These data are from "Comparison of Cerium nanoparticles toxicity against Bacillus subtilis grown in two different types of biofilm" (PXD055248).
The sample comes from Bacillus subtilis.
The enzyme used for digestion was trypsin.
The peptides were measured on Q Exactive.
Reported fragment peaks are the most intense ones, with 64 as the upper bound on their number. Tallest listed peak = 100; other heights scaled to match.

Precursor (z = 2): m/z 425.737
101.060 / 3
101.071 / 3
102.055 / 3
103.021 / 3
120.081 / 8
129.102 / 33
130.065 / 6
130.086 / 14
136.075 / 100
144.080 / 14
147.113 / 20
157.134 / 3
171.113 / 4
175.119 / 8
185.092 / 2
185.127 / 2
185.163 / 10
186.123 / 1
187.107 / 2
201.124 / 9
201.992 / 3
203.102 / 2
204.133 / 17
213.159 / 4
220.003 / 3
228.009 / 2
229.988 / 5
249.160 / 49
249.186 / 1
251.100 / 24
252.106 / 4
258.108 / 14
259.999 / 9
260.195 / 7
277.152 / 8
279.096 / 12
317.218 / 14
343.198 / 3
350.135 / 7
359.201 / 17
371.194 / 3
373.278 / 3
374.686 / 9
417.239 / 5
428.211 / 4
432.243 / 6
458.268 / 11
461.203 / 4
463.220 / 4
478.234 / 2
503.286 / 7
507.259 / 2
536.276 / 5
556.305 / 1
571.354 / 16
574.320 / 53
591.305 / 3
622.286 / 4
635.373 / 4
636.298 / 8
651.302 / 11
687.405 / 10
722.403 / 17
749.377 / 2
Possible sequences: {"YLAADLGK": 0.99}
Chemical formula: C39H63N9O12; Monoisotopic mass: 849.4596 Da; Explained intensity: 56%; Bond coverage: 7 of 7; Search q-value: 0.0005; Protein: Enoyl-[acyl-carrier-protein] reductase [NADH] FabI (fabI, P54616); Order taken from the database: none
What each peak is: 129.102: y1-H2O, 130.086: y1-NH3, 136.075: immonium Y, 147.113: y1, 157.134: int(LA-CO), 171.113: int(LG), 185.127: int(LA), 186.123: y2-H2O, 187.107: y2-NH3, 204.133: y2, 249.160: a2, 258.108: int(AAD), 277.152: b2, 317.218: y3, 371.194: int(LAAD), 432.243: y4, 503.286: y5, 556.305: y6-H2O, 574.320: y6, 687.405: y7